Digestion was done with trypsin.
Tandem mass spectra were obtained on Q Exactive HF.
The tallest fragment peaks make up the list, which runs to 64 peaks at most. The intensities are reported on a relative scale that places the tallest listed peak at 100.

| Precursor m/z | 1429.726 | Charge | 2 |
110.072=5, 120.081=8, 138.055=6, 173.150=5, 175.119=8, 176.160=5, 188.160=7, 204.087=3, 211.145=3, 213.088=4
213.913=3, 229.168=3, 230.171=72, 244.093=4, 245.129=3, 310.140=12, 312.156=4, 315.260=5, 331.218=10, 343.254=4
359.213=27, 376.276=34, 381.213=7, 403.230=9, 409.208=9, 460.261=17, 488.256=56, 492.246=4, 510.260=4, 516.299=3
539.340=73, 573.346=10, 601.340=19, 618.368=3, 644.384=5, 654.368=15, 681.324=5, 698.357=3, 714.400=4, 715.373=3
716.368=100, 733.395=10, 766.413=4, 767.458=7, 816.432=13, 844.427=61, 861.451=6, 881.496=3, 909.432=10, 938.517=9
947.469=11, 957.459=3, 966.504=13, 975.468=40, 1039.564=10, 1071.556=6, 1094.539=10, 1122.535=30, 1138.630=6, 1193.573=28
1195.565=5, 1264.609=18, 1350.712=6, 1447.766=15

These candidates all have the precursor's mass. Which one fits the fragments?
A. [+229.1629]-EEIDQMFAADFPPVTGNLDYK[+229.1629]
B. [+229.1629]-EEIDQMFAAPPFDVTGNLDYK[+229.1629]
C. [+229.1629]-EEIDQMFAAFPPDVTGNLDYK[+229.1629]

Option: C; peptide: [+229.1629]-EEIDQMFAAFPPDVTGNLDYK[+229.1629].

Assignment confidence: secure
Explained peaks: 120.081: F immonium | 213.088: internal PD | 230.171: intact tag | 244.093: internal DQ | 245.129: internal FP | 310.140: internal PPD | 312.156: internal PDV | 331.218: a1 | 359.213: b1 | 376.276: y1 | 409.208: internal PPDV | 460.261: a2 | 488.256: b2 | 510.260: internal PPDVT | 539.340: y2 | 573.346: a3 | 601.340: b3 | 654.368: y3 | 698.357: b4-H2O | 716.368: b4 | 767.458: y4 | 816.432: a5 | 844.427: b5 | 881.496: y5 | 938.517: y6 | 947.469: a6 | 957.459: b6-H2O | 975.468: b6 | 1039.564: y7 | 1094.539: a7 | 1122.535: b7 | 1138.630: y8 | 1193.573: b8 | 1264.609: b9 | 1350.712: y10 | 1447.766: y11